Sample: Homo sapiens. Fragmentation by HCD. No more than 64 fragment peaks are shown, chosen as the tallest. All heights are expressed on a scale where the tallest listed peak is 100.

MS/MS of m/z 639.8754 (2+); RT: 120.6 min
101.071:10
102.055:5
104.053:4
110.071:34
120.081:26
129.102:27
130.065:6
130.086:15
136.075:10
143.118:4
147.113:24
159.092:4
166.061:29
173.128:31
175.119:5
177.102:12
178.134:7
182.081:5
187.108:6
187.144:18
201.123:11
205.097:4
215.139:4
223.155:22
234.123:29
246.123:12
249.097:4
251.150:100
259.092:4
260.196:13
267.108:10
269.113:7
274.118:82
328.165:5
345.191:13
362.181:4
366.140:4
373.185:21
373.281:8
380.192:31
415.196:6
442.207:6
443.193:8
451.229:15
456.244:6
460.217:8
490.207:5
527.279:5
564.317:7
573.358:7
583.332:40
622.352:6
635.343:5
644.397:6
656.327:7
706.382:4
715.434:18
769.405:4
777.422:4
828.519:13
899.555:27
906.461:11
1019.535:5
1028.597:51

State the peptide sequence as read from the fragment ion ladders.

The neutral mass calculated from the precursor m/z 639.8754 and charge 2+ is 1277.736 Da.

From a start of water plus a proton (19.018), the y ions read from the C-terminal end:
y1 147.113: +128.095 = K
y2 260.196: +113.083 = L/I
y3 373.281: +113.085 = L/I
y5 573.358: +200.077 = a gap that fits A + E (order open)
y6 644.397: +71.039 = A
y7 715.434: +71.037 = A
y8 828.519: +113.085 = L/I
y9 899.555: +71.036 = A
y10 1028.597: +129.042 = E
The last y ion falls 250.15 short of MH+, which corresponds to a gap that fits H + L/I (order open)

b ladder from the N-terminus, baseline proton = 1.007:
b2 251.150: +250.143 = a gap that fits H + L/I (order open)
b3 380.192: +129.042 = E
b4 451.229: +71.037 = A
b5 564.317: +113.088 = L/I
b6 635.343: +71.026 = A
b7 706.382: +71.039 = A
b8 777.422: +71.040 = A
b9 906.461: +129.039 = E
Spacing between the final b ion and MH+ minus water: 354.27 = residues left unassigned

That gives [gap 250.143]EALAAAELLK; these steps do not settle the rest. L stands for leucine or isoleucine, which have the same mass.

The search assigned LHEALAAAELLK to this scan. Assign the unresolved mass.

The gap of 250.143 is LH, calculated 250.143.
Its calculated mass is 1277.734 Da, and the precursor gives 1277.736.

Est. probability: 99%
Peaks accounted for:
m/z 147.113: y1+
m/z 260.196: y2+
m/z 373.281: y3+
m/z 573.358: y5+
m/z 644.397: y6+
m/z 715.434: y7+
m/z 828.519: y8+
m/z 899.555: y9+
m/z 1028.597: y10+
m/z 583.332: y11++
m/z 251.150: b2+
m/z 380.192: b3+
m/z 451.229: b4+
m/z 564.317: b5+
m/z 635.343: b6+
m/z 706.382: b7+
m/z 777.422: b8+
m/z 906.461: b9+
m/z 129.102: y1-H2O+
m/z 130.086: y1-NH3+
m/z 362.181: b3-H2O+
m/z 223.155: a2+
m/z 249.097: int(HE-H2O)
m/z 267.108: int(HE)
m/z 102.055: imm. E
m/z 110.071: imm. H